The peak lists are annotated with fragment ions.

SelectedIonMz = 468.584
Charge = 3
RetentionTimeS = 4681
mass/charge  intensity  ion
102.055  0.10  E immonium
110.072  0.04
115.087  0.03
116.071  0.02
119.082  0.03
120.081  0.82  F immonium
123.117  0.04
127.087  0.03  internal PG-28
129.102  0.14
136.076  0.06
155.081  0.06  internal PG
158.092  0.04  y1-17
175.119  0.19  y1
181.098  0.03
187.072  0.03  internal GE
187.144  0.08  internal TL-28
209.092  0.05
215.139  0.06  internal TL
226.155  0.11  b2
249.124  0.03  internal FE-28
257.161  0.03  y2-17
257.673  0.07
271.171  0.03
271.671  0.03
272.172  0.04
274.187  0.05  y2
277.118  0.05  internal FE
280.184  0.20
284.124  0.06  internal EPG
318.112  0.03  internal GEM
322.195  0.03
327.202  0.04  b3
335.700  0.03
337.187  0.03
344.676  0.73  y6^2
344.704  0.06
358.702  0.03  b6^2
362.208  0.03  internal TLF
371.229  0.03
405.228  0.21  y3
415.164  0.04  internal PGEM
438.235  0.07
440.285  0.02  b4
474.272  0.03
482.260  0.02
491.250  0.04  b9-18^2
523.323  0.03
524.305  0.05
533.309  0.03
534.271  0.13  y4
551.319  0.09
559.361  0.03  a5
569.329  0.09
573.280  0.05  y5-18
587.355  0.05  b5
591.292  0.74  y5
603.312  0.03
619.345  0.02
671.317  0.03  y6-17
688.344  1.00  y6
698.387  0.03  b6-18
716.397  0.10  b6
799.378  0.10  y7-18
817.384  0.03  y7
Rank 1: PKTLFEPGEMVR, probability 0.99
Mods: none
Formula: C63H102N16O18S
Calculated monoisotopic mass: 1402.7279 Da
Observed mass: 1402.730 Da

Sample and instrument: The peptides come from proteins digested with trypsin. These are HCD spectra acquired on Q Exactive HF.